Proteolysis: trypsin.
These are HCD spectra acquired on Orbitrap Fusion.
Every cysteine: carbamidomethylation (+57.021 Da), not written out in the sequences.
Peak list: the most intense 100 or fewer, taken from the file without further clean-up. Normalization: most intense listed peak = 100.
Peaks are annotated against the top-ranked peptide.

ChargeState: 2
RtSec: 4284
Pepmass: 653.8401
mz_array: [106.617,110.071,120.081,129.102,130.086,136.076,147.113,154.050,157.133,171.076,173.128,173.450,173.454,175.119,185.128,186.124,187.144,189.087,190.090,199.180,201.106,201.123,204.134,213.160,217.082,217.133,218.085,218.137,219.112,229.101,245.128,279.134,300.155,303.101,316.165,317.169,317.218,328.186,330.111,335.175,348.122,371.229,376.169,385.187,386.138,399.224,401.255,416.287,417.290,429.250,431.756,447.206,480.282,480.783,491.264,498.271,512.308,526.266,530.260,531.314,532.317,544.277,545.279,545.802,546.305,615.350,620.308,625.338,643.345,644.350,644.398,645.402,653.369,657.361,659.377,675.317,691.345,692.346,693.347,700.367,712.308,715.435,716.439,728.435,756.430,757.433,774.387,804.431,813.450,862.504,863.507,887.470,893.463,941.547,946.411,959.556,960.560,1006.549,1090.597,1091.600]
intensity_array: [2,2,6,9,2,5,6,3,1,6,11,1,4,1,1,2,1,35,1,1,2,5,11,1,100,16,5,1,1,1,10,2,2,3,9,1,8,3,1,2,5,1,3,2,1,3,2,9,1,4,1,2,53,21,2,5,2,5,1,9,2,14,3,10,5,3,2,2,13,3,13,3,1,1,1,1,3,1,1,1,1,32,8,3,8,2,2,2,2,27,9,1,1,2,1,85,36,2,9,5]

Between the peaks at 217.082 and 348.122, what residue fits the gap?
They sit 131.040 apart, and that matches methionine (M) (residue mass 131.040).

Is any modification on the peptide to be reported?
No reportable modification.

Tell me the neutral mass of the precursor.
1305.666 Da, from (m/z − 1.00728) × 2.

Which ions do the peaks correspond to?
120.081 = immonium F | 129.102 = y1-H2O | 130.086 = y1-NH3 | 147.113 = y1 | 157.133 = internal AL-CO | 185.128 = internal AL | 186.124 = y2-H2O | 189.087 = a2 | 190.090 = a2 M+1 | 201.106 = internal MP-CO | 204.134 = y2 | 213.160 = internal VL | 217.082 = b2 | 217.133 = internal PF-CO | 218.085 = b2 M+1 | 218.137 = internal PF-CO M+1 | 219.112 = internal FA | 229.101 = internal MP | 245.128 = internal PF | 300.155 = internal ALD | 316.165 = internal PFA | 317.169 = internal PFA M+1 | 317.218 = y3 | 328.186 = internal LDV | 330.111 = b3-H2O | 348.122 = b3 | 376.169 = internal MPF | 399.224 = internal ALDV | 416.287 = y4 | 417.290 = y4 M+1 | 429.250 = internal PFAL | 431.756 = y8^2 | 447.206 = internal MPFA | 480.282 = y9^2 | 480.783 = y9^2 M+1 | 531.314 = y5 | 532.317 = y5 M+1 | 544.277 = internal PFALD | 545.279 = internal PFALD M+1 | 545.802 = y10^2 | 546.305 = y10^2 M+1 | 643.345 = internal PFALDV | 644.350 = internal PFALDV M+1 | 644.398 = y6 | 645.402 = y6 M+1 | 715.435 = y7 | 716.439 = y7 M+1 | 862.504 = y8 | 863.507 = y8 M+1 | 941.547 = y9-H2O | 959.556 = y9 | 960.560 = y9 M+1 | 1090.597 = y10 | 1091.600 = y10 M+1

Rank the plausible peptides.
1) SEMPFALDVLGK (99%)

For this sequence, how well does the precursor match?
Compared with the calculated m/z (653.8392), the error amounts to +1.4 ppm.

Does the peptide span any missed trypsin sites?
None were missed.

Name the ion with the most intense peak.
m/z 217.082: b2, the first 2 residues (SE), charge 1+.

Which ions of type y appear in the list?
y1, y2, y3, y4, y5, y6, y7, y8, y9 and y10.